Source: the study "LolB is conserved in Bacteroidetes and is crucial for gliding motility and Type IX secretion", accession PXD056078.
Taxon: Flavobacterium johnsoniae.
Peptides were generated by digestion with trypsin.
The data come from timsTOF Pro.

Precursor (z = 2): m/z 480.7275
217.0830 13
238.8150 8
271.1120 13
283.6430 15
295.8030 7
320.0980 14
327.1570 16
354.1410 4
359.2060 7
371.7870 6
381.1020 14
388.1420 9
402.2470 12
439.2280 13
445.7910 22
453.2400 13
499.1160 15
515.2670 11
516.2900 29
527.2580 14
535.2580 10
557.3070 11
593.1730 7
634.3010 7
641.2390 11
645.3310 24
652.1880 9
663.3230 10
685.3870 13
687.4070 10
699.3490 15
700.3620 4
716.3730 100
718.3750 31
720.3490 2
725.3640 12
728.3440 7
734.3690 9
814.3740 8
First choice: DEAENQVR (highly likely, 90%)
Chemical formula: C37H61N13O17 | Calculated mass: 959.4308 Da | Cleavages seen: 4 of 7 | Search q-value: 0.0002 | Organism: Flavobacterium johnsoniae | Observed mass: 959.440 Da
Fragment matches:
716.3730 → y6
516.2900 → y4
645.3310 → y5
699.3490 → y6-NH3
217.0830 → a2
402.2470 → y3